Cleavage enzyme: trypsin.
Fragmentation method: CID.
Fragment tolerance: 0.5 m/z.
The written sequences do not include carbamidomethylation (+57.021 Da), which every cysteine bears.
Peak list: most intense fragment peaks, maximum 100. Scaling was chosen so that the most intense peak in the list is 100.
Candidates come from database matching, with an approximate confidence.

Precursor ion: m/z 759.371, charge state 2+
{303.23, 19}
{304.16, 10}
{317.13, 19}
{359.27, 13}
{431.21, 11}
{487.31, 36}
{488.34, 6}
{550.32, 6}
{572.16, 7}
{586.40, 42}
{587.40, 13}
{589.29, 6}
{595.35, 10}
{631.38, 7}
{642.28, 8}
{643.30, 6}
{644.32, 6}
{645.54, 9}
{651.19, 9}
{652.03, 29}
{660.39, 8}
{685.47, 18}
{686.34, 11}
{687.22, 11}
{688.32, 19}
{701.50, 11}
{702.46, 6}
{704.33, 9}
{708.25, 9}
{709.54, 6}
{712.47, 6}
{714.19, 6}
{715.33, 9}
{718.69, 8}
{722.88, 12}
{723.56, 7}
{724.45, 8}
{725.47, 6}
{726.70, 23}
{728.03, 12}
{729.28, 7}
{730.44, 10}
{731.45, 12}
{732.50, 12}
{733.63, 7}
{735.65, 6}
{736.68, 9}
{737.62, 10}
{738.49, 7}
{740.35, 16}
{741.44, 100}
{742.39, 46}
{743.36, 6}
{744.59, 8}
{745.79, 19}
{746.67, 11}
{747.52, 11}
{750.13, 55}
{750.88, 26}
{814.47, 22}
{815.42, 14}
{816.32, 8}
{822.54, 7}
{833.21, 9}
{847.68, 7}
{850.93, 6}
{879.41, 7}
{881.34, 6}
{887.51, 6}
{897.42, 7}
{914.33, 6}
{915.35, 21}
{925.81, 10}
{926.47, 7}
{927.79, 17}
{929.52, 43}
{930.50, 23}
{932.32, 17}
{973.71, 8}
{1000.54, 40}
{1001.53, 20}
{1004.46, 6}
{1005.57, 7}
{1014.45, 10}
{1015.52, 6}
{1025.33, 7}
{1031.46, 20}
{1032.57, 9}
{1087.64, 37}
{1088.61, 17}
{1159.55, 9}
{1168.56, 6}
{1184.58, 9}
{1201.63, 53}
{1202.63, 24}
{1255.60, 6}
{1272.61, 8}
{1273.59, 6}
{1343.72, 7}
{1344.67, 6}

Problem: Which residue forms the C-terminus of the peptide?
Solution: That is arginine (R).

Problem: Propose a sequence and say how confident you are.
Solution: CGVNSADEVVQLAR
ID confidence: 0.99
Lower-ranked matches: none found

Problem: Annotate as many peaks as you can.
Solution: b3 = 317.13 | y3 = 359.27 | b4 = 431.21 | y4 = 487.31 | y4 M+1 = 488.34 | b6-NH3 = 572.16 | y5 = 586.40 | y5 M+1 = 587.40 | b6 = 589.29 | y6 = 685.47 | b7 = 704.33 | p-H2O++ = 750.13 | y7 = 814.47 | y7 M+1 = 815.42 | b8 = 833.21 | b9-H2O = 914.33 | b9-NH3 = 915.35 | y8 = 929.52 | y8 M+1 = 930.50 | b9 = 932.32 | y9 = 1000.54 | y9 M+1 = 1001.53 | b10-NH3 = 1014.45 | b10-NH3 M+1 = 1015.52 | b10 = 1031.46 | b10 M+1 = 1032.57 | y10 = 1087.64 | y10 M+1 = 1088.61 | b11 = 1159.55 | y11-NH3 = 1184.58 | y11 = 1201.63 | y11 M+1 = 1202.63 | b12-NH3 = 1255.60 | b12 = 1272.61 | b12 M+1 = 1273.59 | b13 = 1343.72 | b13 M+1 = 1344.67

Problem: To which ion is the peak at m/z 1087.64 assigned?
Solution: m/z 1087.64, ion y10, the last 10 residues (SADEVVQLAR), charge 1+.

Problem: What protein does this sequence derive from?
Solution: D-threonine aldolase (A0A1C9ZZ39), residues 181 to 194; it is shared, with other genes numbering 1.